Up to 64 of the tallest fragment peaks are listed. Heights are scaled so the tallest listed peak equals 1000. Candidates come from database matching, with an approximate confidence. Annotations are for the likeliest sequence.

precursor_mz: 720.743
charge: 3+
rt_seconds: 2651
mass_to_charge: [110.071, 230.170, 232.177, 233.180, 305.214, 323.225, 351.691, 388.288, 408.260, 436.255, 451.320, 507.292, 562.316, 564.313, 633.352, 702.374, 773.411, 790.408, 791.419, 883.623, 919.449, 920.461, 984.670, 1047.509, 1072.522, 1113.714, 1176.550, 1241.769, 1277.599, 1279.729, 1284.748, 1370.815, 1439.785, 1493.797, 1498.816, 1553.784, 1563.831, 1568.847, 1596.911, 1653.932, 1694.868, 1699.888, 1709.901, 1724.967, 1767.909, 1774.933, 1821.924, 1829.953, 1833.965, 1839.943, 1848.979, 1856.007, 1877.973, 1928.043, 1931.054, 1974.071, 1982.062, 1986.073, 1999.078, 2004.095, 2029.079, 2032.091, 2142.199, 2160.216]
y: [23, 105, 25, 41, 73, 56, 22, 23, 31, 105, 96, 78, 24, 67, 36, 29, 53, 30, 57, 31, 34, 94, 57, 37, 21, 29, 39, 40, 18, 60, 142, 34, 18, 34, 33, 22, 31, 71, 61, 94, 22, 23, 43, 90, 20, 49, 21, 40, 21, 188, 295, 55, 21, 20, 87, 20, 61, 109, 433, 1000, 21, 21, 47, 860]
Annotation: {"451.320": "y1", "883.623": "y2", "984.670": "y3", "1113.714": "y4", "1241.769": "y5", "1370.815": "y6", "1596.911": "y8", "1653.932": "y9", "1724.967": "y10", "436.255": "b1", "507.292": "b2", "564.313": "b3", "790.408": "b5", "919.449": "b6", "1047.509": "b7", "1176.550": "b8", "1277.599": "b9", "1709.901": "b10", "408.260": "a1", "2160.216": "precursor", "305.214": "cleaved tag"}
Likeliest peptide: [TMTpro]-MAGPEEQETK[TMTpro]K[TMTpro]
Confidence: 99%
Mods: a TMTpro tag on the N-terminus, a TMTpro tag on K10 and a TMTpro tag on K11
Calculated monoisotopic mass: 2159.2078 Da
Bond coverage: 9 of 10
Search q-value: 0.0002
Neutral mass: 2159.207 Da

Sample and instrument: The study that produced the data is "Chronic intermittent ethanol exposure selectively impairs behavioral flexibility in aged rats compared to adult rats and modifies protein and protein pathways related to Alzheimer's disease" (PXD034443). In terms of species, the sample is from Rattus norvegicus. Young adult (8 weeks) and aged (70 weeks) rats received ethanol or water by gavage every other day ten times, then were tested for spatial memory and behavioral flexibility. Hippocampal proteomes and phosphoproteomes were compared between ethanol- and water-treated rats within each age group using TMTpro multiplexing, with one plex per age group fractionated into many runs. Experimental condition: material: hippocampus; time: young adult (8 weeks old at start); tmt mix: ethanol gavage and water gavage rats; fraction: 1. The peptides come from proteins digested with trypsin. Run on Q Exactive HF.